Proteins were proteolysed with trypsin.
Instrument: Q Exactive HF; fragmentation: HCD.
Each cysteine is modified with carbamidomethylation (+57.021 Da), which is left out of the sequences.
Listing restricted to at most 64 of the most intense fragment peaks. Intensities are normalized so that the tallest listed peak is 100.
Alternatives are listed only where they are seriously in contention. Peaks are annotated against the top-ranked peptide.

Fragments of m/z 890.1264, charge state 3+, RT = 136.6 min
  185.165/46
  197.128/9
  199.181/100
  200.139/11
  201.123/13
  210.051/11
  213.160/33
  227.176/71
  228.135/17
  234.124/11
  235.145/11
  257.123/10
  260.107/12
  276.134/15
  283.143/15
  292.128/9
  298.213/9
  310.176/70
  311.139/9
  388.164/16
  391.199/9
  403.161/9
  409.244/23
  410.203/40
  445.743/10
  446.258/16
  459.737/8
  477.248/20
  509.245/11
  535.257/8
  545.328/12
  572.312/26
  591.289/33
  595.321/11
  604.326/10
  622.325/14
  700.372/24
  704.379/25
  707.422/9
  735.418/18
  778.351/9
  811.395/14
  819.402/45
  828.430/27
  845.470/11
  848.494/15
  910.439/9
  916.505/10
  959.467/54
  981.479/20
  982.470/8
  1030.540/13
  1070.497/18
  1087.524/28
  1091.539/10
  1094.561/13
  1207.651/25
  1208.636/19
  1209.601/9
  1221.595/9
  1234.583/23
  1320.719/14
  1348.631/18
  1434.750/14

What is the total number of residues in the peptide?
Residue count: 23.

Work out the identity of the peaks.
a2	199.18
NL-CO internal	200.14
b2	227.18
NL internal	228.14
QQ internal	257.12
QM internal	260.11
FQ internal	276.13
QY internal	292.13
b3	298.21
y2	310.18
QMQ internal	388.16
QYV internal	391.20
y3	409.24
y4	572.31
b12-H2O++	595.32
b12++	604.33
y5	700.37
a7	707.42
b7	735.42
y6-NH3	811.40
y6	828.43
b8	848.49
y7	959.47
y8-NH3	1070.50
y8	1087.52
b12	1207.65
y21++	1221.60
y9	1234.58
b13	1320.72
y10	1348.63
b14	1434.75

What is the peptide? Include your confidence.
LLATQAHLGSTNLNFQMQQYVYK
Estimated confidence: 0.99
Runners-up: none

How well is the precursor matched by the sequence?
Against the calculated m/z of 890.1232, the error is +3.5 ppm.

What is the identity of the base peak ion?
The signal at m/z 199.181 corresponds to a2, namely the first 2 residues (LL), charge 1+, minus CO.

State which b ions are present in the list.
b2, b3, b7, b8, b12, b13 and b14.

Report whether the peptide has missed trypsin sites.
Count: 0.